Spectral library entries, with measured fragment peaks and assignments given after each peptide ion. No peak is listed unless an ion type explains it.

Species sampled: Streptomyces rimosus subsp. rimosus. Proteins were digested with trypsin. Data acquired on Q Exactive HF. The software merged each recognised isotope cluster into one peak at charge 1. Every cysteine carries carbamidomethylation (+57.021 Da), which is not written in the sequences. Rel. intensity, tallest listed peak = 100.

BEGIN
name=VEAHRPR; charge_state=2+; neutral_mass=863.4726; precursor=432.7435
70.066   10 "imm. P"
72.082   17 "imm. V"
84.045   2 "imm. E-H2O"
102.056   3 "imm. E"
110.072   15 "imm. H"
112.088   4 "imm. R-NH3"
157.109   2 "y1-H2O"
175.119   5 "y1"
201.124   9 "a2"
229.119   7 "b2"
272.173   7 "y2"
374.207   2 "y6-H2O²⁺"
411.248   3 "y3-NH3"
428.275   1 "y3"
548.307   7 "y4-NH3"
565.333   6 "y4"
593.319   2 "b5"
619.344   14 "y5-NH3"
636.371   27 "y5"
748.387   5 "y6-NH3"
765.414   10 "y6"
864.483   100 "precursor"
END
Est. probability: 0.99

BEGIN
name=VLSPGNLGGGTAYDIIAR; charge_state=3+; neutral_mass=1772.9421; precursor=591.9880
136.076   100 "imm. Y"
158.092   10 "y1-NH3"
175.120   62 "y1"
185.166   55 "a2"
213.161   44 "b2"
246.157   10 "y2"
269.126   18 "internal-PGN"
359.241   16 "y3"
472.327   39 "y4"
587.355   45 "y5"
750.418   51 "y6"
821.458   21 "y7"
1075.568   14 "y11-H2O"
1093.569   27 "y11"
END
Est. probability: 0.99